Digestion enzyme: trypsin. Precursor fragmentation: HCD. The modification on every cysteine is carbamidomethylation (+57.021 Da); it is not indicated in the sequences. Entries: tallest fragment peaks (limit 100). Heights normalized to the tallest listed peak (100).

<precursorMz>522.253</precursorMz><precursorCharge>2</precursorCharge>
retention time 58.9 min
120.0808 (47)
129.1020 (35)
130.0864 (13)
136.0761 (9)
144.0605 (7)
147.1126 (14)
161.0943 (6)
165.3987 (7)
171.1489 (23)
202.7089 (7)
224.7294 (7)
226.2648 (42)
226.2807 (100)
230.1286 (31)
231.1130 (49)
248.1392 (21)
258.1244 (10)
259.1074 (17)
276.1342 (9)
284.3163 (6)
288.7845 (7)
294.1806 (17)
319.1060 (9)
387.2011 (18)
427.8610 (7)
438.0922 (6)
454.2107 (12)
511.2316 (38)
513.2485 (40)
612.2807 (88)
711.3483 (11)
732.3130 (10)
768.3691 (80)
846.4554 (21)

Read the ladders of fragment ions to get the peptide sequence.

The uncharged mass of the precursor at m/z 522.253 (2+) is 1042.491 Da.

y ladder as read from the C-terminus, with water plus a proton (19.018) as the base:
y1 147.1126: +128.0948 = K
y2 294.1806: +147.0680 = F
y3 454.2107: +160.0301 = C(+57.02)
y4 511.2316: +57.0209 = G
y5 612.2807: +101.0491 = T
y6 711.3483: +99.0676 = V
y7 768.3691: +57.0208 = G
Going from the last y ion to the whole peptide (MH+): 275.13 = a mass that would fit F + Q, or K + M(+15.99)

Putting the steps together: <gap 275.13>GVTGCFK. This is not a full sequence.

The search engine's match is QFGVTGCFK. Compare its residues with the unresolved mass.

QF accounts for the 275.13 gap (calc. 275.127).
Whole peptide: calculated 1042.491 Da, measured 1042.491.

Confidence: confident, 99%
Peak assignments: 120.0808: imm. F, 129.1020: y1-H2O+, 130.0864: y1-NH3+, 147.1126: y1+, 248.1392: a2+, 258.1244: b2-H2O+, 259.1074: b2-NH3+, 276.1342: b2+, 294.1806: y2+, 319.1060: internal-TGC, 454.2107: y3+, 511.2316: y4+, 513.2485: parent-H2O++, 612.2807: y5+, 711.3483: y6+, 732.3130: b7-H2O+, 768.3691: y7+